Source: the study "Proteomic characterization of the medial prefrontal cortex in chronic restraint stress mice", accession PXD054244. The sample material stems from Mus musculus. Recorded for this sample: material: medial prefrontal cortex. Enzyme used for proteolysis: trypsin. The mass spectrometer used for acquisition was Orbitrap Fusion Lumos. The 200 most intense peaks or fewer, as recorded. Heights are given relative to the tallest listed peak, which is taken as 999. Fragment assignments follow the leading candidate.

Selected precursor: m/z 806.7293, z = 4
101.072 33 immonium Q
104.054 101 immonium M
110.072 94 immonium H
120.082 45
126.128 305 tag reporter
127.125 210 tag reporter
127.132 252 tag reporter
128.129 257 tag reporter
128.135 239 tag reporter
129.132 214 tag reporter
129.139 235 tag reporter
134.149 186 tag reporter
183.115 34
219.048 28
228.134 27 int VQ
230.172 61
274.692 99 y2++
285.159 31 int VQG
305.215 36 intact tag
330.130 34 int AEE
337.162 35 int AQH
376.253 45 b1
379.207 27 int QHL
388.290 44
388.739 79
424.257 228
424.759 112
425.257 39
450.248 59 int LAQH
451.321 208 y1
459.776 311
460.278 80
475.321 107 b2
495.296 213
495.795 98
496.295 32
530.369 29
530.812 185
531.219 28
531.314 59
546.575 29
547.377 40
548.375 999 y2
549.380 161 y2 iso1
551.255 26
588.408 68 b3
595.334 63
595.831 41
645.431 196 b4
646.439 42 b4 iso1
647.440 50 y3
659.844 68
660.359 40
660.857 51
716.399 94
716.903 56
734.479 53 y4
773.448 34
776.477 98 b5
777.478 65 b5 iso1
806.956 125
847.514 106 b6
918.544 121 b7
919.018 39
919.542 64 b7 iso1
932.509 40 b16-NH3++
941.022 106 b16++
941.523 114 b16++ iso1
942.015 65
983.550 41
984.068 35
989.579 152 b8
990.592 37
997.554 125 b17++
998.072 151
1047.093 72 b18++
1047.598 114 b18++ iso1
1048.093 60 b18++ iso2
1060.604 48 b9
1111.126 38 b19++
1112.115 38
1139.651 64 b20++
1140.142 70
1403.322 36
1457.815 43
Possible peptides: {"[TMTpro]-AVLGMAAAAEELLAQHLVQGVISVPK[TMTpro]": "confident"}
Formula: C133[13C]14H249N33[15N]4O40S; Calculated monoisotopic mass: 3222.8659 Da; Precursor mass error: +6.9 ppm; Intensity explained: 66%; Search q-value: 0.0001; Protein match: Glycerate kinase (Glyctk, Q8QZY2); Observed mass: 3222.888 Da; Order not shown by the fragments: E10-H16, V21-I22